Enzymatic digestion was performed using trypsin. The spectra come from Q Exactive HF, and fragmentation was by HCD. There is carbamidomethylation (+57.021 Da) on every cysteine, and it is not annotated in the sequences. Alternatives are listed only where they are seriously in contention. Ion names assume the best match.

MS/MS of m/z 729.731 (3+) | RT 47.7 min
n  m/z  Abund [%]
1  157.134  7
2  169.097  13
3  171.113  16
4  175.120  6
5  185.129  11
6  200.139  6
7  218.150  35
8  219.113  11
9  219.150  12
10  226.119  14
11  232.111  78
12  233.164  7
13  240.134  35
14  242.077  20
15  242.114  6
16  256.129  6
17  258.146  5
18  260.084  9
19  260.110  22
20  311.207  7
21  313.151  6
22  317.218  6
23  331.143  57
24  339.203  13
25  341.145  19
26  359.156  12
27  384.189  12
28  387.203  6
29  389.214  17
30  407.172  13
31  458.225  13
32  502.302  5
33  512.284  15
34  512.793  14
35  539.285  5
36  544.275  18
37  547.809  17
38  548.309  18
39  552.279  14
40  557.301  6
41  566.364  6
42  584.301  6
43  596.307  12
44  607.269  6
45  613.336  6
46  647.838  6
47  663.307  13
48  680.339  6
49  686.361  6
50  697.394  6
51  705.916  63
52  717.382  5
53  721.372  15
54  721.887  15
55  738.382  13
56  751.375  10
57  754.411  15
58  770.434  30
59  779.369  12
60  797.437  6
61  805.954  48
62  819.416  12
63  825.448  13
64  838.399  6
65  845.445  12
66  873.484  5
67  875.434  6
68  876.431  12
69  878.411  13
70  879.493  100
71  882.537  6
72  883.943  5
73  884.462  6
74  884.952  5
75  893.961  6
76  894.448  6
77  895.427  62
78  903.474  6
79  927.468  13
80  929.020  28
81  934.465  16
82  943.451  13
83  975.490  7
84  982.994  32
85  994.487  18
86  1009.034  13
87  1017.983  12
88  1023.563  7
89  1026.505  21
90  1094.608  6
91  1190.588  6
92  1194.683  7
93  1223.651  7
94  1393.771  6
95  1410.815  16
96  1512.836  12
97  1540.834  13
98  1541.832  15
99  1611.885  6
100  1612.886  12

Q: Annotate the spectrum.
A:
ion	m/z
b(2)	171.113
y(2)-18	200.139
y(2)	218.150
y(3)	317.218
b(3)	331.143
int. CVF	407.172
y(5)	502.302
y(13)-17^2	697.394
y(13)^2	705.916
y(14)^2	770.434
y(15)-17^2	797.437
y(15)^2	805.954
y(16)^2	879.493
y(9)	882.537
b(17)-17^2	927.468
y(17)^2	929.020
y(18)^2	1009.034
y(13)	1410.815

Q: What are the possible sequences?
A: AVCVFAEPQFRPAVINAVAK
ID confidence: 99%

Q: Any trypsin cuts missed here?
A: None.

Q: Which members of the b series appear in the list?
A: b2 and b3.

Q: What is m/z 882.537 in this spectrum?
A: For m/z 882.537, the assignment is y(9): the last 9 residues (PAVINAVAK), charge 1+.